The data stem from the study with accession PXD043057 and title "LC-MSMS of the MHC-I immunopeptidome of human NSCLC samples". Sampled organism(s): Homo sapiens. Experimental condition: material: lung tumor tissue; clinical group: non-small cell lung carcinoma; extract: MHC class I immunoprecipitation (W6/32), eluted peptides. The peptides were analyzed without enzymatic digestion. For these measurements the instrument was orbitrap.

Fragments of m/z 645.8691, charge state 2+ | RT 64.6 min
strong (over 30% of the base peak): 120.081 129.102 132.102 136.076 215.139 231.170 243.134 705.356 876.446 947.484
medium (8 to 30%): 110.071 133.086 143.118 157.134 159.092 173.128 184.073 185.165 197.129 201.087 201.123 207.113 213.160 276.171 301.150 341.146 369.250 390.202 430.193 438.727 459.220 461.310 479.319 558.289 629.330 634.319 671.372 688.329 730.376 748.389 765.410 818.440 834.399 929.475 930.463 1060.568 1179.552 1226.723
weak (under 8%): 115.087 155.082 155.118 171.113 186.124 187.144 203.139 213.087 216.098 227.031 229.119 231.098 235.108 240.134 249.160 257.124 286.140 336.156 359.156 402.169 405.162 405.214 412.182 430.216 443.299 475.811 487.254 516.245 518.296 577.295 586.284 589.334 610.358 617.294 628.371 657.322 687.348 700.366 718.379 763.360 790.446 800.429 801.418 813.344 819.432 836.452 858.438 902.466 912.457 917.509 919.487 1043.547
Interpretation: IEFKETQALVL, probability 99%
Modifications: none
Formula: C60H99N13O18
Calculated monoisotopic mass: 1289.7231 Da
Explained intensity: 44%
Bond coverage: 8 of 10
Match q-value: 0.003
Source protein: Eukaryotic initiation factor 4A-II (EIF4A2, Q14240)
Position in protein: 97-107
Protein's organism: Homo sapiens
Measured neutral mass: 1289.724 Da
Peaks accounted for: 120.081 imm. F | 132.102 y1+ | 213.160 y2-H2O+ | 215.139 a2+ | 231.170 y2+ | 243.134 b2+ | 301.150 internal TQA | 341.146 internal ETQ-H2O | 359.156 internal ETQ | 390.202 b3+ | 405.214 internal EFK | 430.193 internal ETQA | 430.216 b7-NH3++ | 438.727 b7++ | 487.254 internal KETQ | 518.296 b4+ | 629.330 b5-H2O+ | 730.376 b6-H2O+ | 748.389 b6+ | 858.438 b7-H2O+ | 876.446 b7+ | 919.487 a8+ | 929.475 b8-H2O+ | 930.463 b8-NH3+ | 947.484 b8+ | 1043.547 b9-NH3+ | 1060.568 b9+